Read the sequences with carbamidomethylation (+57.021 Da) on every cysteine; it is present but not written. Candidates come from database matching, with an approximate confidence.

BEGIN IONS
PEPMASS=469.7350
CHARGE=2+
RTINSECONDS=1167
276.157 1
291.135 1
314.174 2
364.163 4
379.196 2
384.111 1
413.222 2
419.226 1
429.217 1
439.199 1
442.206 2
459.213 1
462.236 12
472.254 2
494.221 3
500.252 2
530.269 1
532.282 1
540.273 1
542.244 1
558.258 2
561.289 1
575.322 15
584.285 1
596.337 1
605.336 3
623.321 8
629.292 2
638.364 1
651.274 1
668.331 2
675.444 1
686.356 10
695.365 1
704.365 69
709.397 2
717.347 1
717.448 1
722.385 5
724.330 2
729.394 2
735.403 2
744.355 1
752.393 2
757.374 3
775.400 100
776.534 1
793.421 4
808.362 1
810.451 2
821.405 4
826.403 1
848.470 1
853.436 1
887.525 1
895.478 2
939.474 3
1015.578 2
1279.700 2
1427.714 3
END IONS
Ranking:
1) YAELWEK (0.99)
Modifications: none; Molecular formula: C45H63N9O13; Calculated mass: 937.4545 Da; Mass error: +1.0 ppm; Share of listed intensity explained: 70%; Bonds covered: 5 of 6; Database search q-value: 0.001; Observed mass: 937.455 Da
Peak assignments:
y_2: 276.157
y_3: 462.236
y_4: 575.322
y_5: 704.365
y_6: 775.400
y_5-H2O: 686.356
y_6-H2O²⁺: 379.196
int(AEL): 314.174
int(ELW): 429.217
int(AELW): 500.252
int(ELWE): 558.258

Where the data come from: Source species: Phytophthora nicotianae. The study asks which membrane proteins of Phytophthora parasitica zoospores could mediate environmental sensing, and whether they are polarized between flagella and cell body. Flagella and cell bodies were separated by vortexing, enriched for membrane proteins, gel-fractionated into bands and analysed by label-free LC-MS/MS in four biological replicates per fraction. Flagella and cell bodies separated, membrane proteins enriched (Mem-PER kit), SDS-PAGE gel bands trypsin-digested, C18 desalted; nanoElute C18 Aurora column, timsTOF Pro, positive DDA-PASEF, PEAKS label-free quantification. Recorded for this sample: material: zoospore flagella membrane fraction; time: zoospore stage; medium: V8 liquid medium, then 2% water agar for 7 days, zoospores released in water; extract: membrane-enriched (Mem-PER), SDS-PAGE gel band in-gel tryptic digest. The enzyme used for digestion was trypsin. Mass spectrometer used: timsTOF Pro.